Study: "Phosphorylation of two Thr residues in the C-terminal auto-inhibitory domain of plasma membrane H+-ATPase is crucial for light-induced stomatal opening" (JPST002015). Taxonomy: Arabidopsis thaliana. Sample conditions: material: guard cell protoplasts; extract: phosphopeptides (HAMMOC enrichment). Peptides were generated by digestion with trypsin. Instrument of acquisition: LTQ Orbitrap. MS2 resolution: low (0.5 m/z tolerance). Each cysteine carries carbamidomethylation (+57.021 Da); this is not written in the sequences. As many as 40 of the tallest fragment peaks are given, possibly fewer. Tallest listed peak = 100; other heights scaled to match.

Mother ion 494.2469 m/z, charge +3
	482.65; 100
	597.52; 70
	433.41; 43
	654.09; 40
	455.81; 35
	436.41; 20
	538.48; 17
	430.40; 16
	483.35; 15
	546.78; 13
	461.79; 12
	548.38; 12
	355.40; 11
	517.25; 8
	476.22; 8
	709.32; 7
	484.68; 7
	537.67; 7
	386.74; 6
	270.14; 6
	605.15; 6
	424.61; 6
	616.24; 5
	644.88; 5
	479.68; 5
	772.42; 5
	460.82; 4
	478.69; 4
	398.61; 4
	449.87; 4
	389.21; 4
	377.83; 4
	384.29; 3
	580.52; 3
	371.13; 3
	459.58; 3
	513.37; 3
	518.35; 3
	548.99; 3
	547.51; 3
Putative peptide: SSLTQVRPVS[+79.9663]GGGR, very high, 99%
Modifications: phosphorylation on S10
Theoretical neutral mass: 1479.7195 Da
Mass error: -0.4 ppm
Matched intensity: 67%
Cleavages seen: 7 of 13
Order not shown by the fragments: P8-V9, S10-R14
Peak labels:
m/z 482.65: y9²⁺
m/z 597.52: y11²⁺
m/z 433.41: y8²⁺
m/z 654.09: y12²⁺ or b13²⁺
m/z 436.41: y12³⁺
m/z 546.78: y10²⁺
m/z 461.79: precursor-H3PO4³⁺
m/z 355.40: y7²⁺
m/z 517.25: b5
m/z 709.32: y7
m/z 386.74: b7²⁺
m/z 270.14: b3-H2O
m/z 772.42: b7
m/z 389.21: b4
m/z 384.29: y8-H3PO4²⁺
m/z 371.13: b4-H2O
m/z 513.37: y5
m/z 518.35: b5 M+1